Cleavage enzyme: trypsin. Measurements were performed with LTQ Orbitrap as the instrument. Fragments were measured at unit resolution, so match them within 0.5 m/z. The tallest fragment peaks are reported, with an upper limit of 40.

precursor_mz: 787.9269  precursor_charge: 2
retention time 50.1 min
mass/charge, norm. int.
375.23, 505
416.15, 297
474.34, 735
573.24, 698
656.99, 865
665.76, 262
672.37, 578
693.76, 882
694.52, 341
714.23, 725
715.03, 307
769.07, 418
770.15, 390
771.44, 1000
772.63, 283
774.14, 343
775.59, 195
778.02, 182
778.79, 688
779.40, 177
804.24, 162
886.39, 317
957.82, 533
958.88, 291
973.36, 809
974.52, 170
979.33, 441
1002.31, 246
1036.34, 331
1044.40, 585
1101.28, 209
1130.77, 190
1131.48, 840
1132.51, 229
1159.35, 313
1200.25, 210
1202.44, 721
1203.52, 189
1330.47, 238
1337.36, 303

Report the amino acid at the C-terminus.
That is lysine (K).

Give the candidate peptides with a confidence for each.
M(+15.99)VQVGVPVM(+15.99)AIRDK
Confidence: good, 95%

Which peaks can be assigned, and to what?
- b3, 375.23
- b4, 474.34
- y13^2, 714.23
- p-H2O^2, 778.79
- b9, 973.36
- b9+i, 974.52
- y9 or b10, 1044.40
- y10, 1101.28

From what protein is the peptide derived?
WASH complex subunit 3 (Washc3, Q9CR27), residues 142 to 155.